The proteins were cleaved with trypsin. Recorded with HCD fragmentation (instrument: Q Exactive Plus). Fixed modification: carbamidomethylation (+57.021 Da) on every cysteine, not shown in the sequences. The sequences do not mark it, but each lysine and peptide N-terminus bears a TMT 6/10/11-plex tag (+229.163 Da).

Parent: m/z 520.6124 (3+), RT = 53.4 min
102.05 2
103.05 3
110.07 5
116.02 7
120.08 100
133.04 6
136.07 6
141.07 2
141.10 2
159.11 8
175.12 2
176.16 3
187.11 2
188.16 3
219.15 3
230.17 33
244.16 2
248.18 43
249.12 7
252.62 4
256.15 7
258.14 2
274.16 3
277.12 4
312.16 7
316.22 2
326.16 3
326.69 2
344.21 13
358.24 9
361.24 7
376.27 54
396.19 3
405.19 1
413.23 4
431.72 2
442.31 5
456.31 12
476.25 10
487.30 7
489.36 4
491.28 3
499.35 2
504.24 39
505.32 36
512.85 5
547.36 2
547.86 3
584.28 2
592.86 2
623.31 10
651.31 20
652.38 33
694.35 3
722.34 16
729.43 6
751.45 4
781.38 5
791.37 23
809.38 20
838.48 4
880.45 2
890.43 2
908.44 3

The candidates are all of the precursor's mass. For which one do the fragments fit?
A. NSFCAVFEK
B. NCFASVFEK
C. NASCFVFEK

Result: B, NCFASVFEK.

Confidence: 0.99
What each peak is:
376.27 → y1
505.32 → y2
652.38 → y3
326.69 → y3^2
751.45 → y4
838.48 → y5
344.21 → b1
504.24 → b2
651.31 → b3
722.34 → b4
809.38 → b5
908.44 → b6
487.30 → y2-H2O
244.16 → y2-H2O^2
791.37 → b5-H2O
890.43 → b6-H2O
316.22 → a1
476.25 → a2
623.31 → a3
694.35 → a4
781.38 → a5
880.45 → a6
159.11 → internal SV-CO
187.11 → internal SV
249.12 → internal FE-CO
258.14 → internal ASV
277.12 → internal FE
102.05 → immonium E
120.08 → immonium F
133.04 → immonium C(cam)
230.17 → whole tag